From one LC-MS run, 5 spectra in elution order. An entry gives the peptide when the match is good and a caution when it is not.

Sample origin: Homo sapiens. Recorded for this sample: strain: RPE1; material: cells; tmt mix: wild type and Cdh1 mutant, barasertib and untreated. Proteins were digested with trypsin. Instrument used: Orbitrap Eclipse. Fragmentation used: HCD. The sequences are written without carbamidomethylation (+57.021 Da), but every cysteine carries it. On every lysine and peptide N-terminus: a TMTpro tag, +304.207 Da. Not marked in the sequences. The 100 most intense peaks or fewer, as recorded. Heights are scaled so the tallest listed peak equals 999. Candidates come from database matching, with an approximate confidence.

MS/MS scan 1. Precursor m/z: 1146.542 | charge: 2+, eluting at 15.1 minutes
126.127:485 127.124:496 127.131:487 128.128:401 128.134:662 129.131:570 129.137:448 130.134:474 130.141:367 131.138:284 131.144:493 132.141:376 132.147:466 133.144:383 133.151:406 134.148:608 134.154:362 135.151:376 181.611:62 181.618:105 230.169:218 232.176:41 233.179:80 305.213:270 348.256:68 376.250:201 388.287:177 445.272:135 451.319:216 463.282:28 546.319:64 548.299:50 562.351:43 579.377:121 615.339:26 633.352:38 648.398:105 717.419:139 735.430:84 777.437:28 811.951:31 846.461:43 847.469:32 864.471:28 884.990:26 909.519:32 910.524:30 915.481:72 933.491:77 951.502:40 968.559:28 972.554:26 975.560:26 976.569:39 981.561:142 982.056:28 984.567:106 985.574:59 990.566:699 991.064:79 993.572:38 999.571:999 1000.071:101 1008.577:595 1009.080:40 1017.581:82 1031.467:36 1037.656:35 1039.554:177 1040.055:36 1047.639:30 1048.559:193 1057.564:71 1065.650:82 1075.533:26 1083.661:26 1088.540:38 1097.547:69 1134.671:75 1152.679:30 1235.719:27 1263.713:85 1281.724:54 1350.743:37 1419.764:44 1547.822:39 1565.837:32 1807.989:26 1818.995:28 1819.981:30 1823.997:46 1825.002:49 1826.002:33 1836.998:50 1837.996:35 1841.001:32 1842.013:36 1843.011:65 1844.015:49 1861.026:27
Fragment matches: 126.127 reporter, 127.124 reporter, 127.131 reporter, 128.128 reporter, 128.134 reporter, 129.131 reporter, 129.137 reporter, 130.134 reporter, 130.141 reporter, 131.138 reporter, 131.144 reporter, 132.141 reporter, 132.147 reporter, 133.144 reporter, 133.151 reporter, 134.148 reporter, 134.154 reporter, 135.151 reporter, 305.213 intact tag, 348.256 a1, 376.250 b1, 451.319 y1, 548.299 b3, 562.351 y2-H2O, 909.519 y5, 910.524 y5+i
Proposed peptide: AGDTS(ph)DQEGHSLEEK at M+1 (50%) / AGDT(ph)SDQEGHSLEEK at M+1 (40%)
Taxon: Homo sapiens

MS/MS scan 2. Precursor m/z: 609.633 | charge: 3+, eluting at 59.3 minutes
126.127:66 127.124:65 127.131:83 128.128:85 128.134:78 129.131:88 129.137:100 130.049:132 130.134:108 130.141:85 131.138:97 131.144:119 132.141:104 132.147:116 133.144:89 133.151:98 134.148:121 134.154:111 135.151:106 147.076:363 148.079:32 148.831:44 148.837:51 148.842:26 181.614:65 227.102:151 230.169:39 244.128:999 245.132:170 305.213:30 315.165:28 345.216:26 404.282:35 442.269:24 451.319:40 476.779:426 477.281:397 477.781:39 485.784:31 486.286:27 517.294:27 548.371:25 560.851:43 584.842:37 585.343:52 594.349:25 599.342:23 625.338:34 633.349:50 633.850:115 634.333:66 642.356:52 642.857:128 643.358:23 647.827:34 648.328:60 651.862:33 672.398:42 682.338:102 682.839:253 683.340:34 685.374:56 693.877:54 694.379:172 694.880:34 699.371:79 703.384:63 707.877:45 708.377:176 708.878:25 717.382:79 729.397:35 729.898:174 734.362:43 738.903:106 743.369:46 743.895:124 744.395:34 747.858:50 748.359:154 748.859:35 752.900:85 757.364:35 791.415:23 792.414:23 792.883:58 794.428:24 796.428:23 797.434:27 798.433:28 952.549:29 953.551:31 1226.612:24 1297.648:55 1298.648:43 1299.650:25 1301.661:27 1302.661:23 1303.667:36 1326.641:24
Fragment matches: 126.127 reporter, 127.124 reporter, 127.131 reporter, 128.128 reporter, 128.134 reporter, 129.131 reporter, 129.137 reporter, 130.134 reporter, 130.141 reporter, 131.138 reporter, 131.144 reporter, 132.141 reporter, 132.147 reporter, 133.144 reporter, 133.151 reporter, 134.148 reporter, 134.154 reporter, 135.151 reporter, 147.076 y1, 148.079 y1+i, 227.102 y2-NH3, 244.128 y2, 245.132 y2+i, 305.213 intact tag, 315.165 y3, 345.216 b3²⁺, 404.282 b1, 442.269 b5²⁺, 476.779 b6-H3PO4²⁺, 477.281 b6-H3PO4²⁺+i, 477.781 b6-H3PO4²⁺+2i, 642.356 b9-H3PO4²⁺, 647.827 b8²⁺, 672.398 b3-NH3, 682.338 b9-H2O²⁺, 707.877 b10-H3PO4²⁺, 747.858 b10-H2O²⁺, 952.549 b6-H3PO4, 953.551 b6-H3PO4+i
Proposed peptide: VERPPS(ph)PFSMAPQ (99%)
Chemical formula: C72[13C]7H125N18[15N]2O25PS
Bonds covered: 7 of 12
Taxon: Homo sapiens

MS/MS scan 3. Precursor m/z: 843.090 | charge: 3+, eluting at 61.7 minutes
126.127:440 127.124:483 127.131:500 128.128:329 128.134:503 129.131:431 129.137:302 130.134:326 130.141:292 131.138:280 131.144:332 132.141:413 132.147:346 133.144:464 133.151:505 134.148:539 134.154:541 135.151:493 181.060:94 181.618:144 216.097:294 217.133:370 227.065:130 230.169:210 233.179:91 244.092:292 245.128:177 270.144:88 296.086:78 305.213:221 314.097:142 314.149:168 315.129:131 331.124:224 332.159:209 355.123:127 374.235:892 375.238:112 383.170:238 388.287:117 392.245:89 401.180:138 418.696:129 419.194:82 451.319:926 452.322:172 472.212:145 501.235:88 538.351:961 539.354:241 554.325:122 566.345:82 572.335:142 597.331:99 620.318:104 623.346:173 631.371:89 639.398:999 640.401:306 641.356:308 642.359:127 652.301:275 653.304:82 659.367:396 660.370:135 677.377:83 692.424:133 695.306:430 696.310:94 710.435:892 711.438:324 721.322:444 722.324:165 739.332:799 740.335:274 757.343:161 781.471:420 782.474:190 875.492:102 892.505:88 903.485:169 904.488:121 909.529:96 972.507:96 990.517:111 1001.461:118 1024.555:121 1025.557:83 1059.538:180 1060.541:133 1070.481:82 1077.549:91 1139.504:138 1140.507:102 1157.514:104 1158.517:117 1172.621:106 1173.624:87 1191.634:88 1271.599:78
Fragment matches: 126.127 reporter, 127.124 reporter, 127.131 reporter, 128.128 reporter, 128.134 reporter, 129.131 reporter, 129.137 reporter, 130.134 reporter, 130.141 reporter, 131.138 reporter, 131.144 reporter, 132.141 reporter, 132.147 reporter, 133.144 reporter, 133.151 reporter, 134.148 reporter, 134.154 reporter, 135.151 reporter, 216.097 internal-SQ, 217.133 internal-PF-CO, 244.092 internal-QD, 245.128 internal-PF, 305.213 intact tag, 314.149 internal-SPF-H2O, 315.129 internal-DQA, 331.124 internal-SQD, 332.159 internal-SPF, 419.194 internal-SPFS, 451.319 y1, 452.322 y1+i, 472.212 b1, 538.351 y2, 539.354 y2+i, 572.335 b3-H3PO4, 639.398 y3, 640.401 y3+i, 652.301 b3-H2O, 653.304 b3-H2O+i, 659.367 b4-H3PO4, 660.370 b4-H3PO4+i, 692.424 y4-H2O, 710.435 y4, 711.438 y4+i, 739.332 b4-H2O, 740.335 b4-H2O+i, 757.343 b4, 781.471 y5, 782.474 y5+i, 892.505 y6-NH3, 903.485 b6-H3PO4, 904.488 b6-H3PO4+i, 909.529 y6, 990.517 b7-H3PO4, 1001.461 b6, 1024.555 y7, 1025.557 y7+i, 1070.481 b7-H2O, 1077.549 b8-H3PO4, 1157.514 b8-H2O, 1158.517 b8-H2O+i
Proposed peptide: S(ph)PTSPFSSLSQDQAATSK (99%)
Chemical formula: C93[13C]14H174N23[15N]4O40P
Bonds covered: 10 of 17
Taxon: Homo sapiens

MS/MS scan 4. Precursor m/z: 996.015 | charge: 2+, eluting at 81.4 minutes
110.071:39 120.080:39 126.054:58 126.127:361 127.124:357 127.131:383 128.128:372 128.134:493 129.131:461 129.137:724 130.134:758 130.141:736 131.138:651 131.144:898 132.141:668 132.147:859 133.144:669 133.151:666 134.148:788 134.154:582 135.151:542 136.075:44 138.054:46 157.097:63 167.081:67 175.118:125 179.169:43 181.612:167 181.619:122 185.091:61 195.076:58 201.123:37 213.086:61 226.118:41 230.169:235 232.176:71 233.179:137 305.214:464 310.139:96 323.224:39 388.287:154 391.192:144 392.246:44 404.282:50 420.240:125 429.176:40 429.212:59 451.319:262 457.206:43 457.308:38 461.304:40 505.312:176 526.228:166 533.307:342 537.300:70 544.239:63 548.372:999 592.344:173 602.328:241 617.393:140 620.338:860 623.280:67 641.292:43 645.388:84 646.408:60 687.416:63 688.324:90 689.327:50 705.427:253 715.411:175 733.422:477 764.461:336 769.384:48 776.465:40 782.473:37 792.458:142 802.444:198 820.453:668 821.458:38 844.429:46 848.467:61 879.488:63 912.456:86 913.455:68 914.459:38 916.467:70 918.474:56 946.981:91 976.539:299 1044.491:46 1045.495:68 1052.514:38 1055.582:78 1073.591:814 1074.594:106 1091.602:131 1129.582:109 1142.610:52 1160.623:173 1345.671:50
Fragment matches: 120.080 imm. F, 126.127 reporter, 127.124 reporter, 127.131 reporter, 128.128 reporter, 128.134 reporter, 129.131 reporter, 129.137 reporter, 130.134 reporter, 130.141 reporter, 131.138 reporter, 131.144 reporter, 132.141 reporter, 132.147 reporter, 133.144 reporter, 133.151 reporter, 134.148 reporter, 134.154 reporter, 135.151 reporter, 157.097 internal-SP-CO, 167.081 internal-SP-H2O, 185.091 internal-SP, 201.123 internal-SI, 213.086 internal-PD, 305.214 intact tag, 310.139 internal-PPD, 451.319 y1, 457.206 internal-PPDF, 505.312 a2, 533.307 b2, 537.300 y7-H3PO4²⁺, 548.372 y2, 592.344 a3, 602.328 b3-H2O, 617.393 y3-H3PO4, 620.338 b3, 705.427 a4, 715.411 b4-H2O, 733.422 b4, 764.461 y4-H3PO4, 792.458 a5, 802.444 b5-H2O, 820.453 b5, 821.458 b5+i, 844.429 y4-H2O, 879.488 y5-H3PO4, 976.539 y6-H3PO4, 1073.591 y7-H3PO4, 1074.594 y7-H3PO4+i, 1129.582 b8, 1160.623 y8-H3PO4, 1345.671 b10-H3PO4
Proposed peptide: PMSISPPDFS(ph)PK (99%)
Chemical formula: C75[13C]14H142N15[15N]4O27PS
Bonds covered: 7 of 11
Taxon: Homo sapiens

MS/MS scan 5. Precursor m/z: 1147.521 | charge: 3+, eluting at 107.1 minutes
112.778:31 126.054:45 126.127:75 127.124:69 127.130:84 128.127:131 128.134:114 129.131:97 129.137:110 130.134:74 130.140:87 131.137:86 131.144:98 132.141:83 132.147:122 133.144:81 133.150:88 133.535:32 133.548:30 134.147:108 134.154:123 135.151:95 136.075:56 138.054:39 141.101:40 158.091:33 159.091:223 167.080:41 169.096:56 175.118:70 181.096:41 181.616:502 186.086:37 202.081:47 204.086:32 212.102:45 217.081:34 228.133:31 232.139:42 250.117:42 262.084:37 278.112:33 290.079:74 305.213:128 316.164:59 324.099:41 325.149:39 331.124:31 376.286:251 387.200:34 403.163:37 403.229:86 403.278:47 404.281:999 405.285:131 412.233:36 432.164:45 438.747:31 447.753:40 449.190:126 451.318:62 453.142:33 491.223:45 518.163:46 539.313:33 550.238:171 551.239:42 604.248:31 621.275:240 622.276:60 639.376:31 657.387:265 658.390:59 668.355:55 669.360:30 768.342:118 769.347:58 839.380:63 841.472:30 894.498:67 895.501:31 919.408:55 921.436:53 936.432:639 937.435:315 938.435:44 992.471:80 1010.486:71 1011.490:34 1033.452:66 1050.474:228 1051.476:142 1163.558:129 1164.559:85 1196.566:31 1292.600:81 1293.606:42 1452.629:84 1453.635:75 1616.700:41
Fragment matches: 126.127 reporter, 127.124 reporter, 127.130 reporter, 128.127 reporter, 128.134 reporter, 129.131 reporter, 129.137 reporter, 130.134 reporter, 130.140 reporter, 131.137 reporter, 131.144 reporter, 132.141 reporter, 132.147 reporter, 133.144 reporter, 133.150 reporter, 134.147 reporter, 134.154 reporter, 135.151 reporter, 136.075 imm. Y, 141.101 internal-PA-CO, 158.091 y1-NH3, 159.091 imm. W, 169.096 internal-PA, 175.118 y1, 186.086 internal-AN, 202.081 internal-NS, 212.102 internal-NP, 217.081 internal-SE, 228.133 internal-LN, 232.139 y2, 250.117 internal-NY-CO, 262.084 internal-CE-CO, 278.112 internal-NY, 290.079 internal-CE, 305.213 intact tag, 316.164 internal-PAF, 324.099 internal-YC, 331.124 internal-NSE, 376.286 a1, 387.200 internal-PAFA, 403.163 internal-CEL, 404.281 b1, 405.285 b1+i, 432.164 y4-NH3, 449.190 y4, 453.142 internal-YCE, 550.238 y5, 551.239 y5+i, 604.248 y6-NH3, 621.275 y6, 622.276 y6+i, 657.387 b4-H3PO4, 658.390 b4-H3PO4+i, 768.342 y7, 769.347 y7+i, 839.380 y8, 841.472 b6-H3PO4, 919.408 y9-NH3, 921.436 b6-H2O, 936.432 y9, 937.435 y9+i, 938.435 y9+2i, 992.471 b7-H2O, 1010.486 b7, 1011.490 b7+i, 1033.452 y10-NH3, 1050.474 y10, 1051.476 y10+i, 1163.558 y11, 1164.559 y11+i, 1196.566 b8, 1292.600 y12, 1293.606 y12+i, 1452.629 y13, 1453.635 y13+i
Proposed peptide: VPSS(ph)PSAWLNSEANYCELNPAFATGCGR at M+1 (95%)
Chemical formula: C139[13C]7H221N38[15N]2O50PS2
Bonds covered: 15 of 27
Taxon: Homo sapiens